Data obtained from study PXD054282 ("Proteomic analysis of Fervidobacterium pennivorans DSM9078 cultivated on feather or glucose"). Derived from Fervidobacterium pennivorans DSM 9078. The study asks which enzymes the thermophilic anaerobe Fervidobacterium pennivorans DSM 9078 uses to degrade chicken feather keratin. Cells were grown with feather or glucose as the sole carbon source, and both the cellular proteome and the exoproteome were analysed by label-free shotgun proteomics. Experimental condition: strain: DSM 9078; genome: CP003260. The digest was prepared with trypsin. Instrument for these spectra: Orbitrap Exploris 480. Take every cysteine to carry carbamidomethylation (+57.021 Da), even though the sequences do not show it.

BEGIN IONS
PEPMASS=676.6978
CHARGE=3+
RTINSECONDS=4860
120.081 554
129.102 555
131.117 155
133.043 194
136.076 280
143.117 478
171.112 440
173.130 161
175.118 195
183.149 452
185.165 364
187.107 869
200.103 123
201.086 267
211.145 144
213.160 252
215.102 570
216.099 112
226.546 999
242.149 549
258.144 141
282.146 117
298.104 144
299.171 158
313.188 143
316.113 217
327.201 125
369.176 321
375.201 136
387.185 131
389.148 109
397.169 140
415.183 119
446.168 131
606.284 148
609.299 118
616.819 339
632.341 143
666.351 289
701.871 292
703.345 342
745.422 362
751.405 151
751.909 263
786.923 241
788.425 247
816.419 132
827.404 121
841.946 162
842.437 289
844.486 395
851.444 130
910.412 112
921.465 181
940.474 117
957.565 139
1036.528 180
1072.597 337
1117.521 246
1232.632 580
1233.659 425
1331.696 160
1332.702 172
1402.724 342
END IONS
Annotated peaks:
  175.118 y1 +R
  375.201 y3 +AE
  632.341 y5 +EK
  745.422 y6 +I
  844.486 y7 +V
  957.565 y8 +I
  1072.597 y9 +D
  1232.632 y10 +C
  616.819 y10^2
  1331.696 y11 +V
  666.351 y11^2
  1402.724 y12 +A
  701.871 y12^2
  751.405 y13^2 +V
  786.923 y14^2 +A
  215.102 b2 +DV
  841.946 y15-H2O^2
  842.437 y15-NH3^2
  187.107 a2
  242.149 int. AVA
  299.171 int. QAV
  313.188 int. IQA
  389.148 int. CDI
  446.168 int. AVCD
  133.043 immonium C(cam)
  751.909 y13^2 13C
  1332.702 y11 13C
Suggested sequence: DVIQAVAVCDIVIEKAER (0.99)
Mods: only the fixed ones
Share of listed intensity explained: 45%
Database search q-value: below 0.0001
Precursor neutral mass: 2027.072 Da
Termini: one end was not made by the enzyme